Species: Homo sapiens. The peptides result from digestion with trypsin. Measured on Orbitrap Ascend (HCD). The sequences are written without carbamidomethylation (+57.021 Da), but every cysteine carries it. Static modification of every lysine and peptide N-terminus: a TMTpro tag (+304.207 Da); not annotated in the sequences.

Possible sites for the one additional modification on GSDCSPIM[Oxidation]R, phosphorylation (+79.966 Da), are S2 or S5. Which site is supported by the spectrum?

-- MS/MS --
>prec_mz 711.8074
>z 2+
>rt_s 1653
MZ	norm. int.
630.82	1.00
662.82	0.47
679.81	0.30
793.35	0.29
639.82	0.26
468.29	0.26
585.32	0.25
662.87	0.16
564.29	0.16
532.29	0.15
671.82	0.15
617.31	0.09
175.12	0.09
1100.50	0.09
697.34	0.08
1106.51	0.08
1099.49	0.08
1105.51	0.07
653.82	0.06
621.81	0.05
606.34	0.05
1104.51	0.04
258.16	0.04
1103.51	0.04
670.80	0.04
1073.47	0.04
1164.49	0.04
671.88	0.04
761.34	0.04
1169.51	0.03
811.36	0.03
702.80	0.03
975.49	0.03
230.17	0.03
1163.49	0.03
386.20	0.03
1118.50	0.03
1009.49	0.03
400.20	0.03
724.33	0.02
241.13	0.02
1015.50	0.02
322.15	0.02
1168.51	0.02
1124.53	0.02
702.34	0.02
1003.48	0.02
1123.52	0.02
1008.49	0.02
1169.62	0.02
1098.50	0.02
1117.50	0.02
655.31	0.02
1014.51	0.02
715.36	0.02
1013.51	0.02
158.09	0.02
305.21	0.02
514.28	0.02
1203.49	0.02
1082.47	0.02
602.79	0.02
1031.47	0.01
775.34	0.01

The evidence from b3 at 564.29 and b4 at 724.33 fits S5 and not S2. It is on S5, making the peptide GSDCS[Phospho]PIM[Oxidation]R.

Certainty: firm
Annotation:
mz,ion
662.82,precursor-H3PO4++
679.81,precursor-CH4SO++
793.35,b5-H3PO4
468.29,y4-CH4SO
564.29,b3
532.29,y4
175.12,y1
258.16,y2-CH4SO
761.34,y6-H3PO4
702.80,precursor-H2O++
724.33,b4
322.15,y2
1003.48,b7-H3PO4
158.09,y1-NH3
305.21,tag ion
514.28,y4-H2O